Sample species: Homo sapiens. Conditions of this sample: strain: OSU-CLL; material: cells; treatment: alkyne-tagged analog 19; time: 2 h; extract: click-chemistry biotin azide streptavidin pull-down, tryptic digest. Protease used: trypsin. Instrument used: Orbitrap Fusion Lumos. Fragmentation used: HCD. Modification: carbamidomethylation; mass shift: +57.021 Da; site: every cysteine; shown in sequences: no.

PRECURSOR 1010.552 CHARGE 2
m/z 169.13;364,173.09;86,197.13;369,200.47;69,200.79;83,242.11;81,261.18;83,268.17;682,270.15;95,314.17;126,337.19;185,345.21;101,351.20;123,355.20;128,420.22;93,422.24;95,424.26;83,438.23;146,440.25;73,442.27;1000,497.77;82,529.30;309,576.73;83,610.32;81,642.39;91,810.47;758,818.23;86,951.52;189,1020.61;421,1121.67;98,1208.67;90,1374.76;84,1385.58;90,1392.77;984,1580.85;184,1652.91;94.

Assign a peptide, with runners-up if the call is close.
TAPVASTPSSTPIPALSPPTK, high, 99%

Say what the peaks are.
345.21  y3
442.27  y4
529.30  y5
642.39  y6
810.47  y8
1020.61  y10
1121.67  y11
1392.77  y14
1580.85  y16
173.09  b2
270.15  b3
440.25  b5
424.26  y4-H2O
1374.76  y14-H2O
951.52  y20-NH3++
351.20  b4-H2O
422.24  b5-H2O
610.32  b7-H2O
169.13  internal-PV-CO
197.13  internal-PV
268.17  internal-APV
355.20  internal-PVAS

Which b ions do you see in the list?
b2, b3 and b5.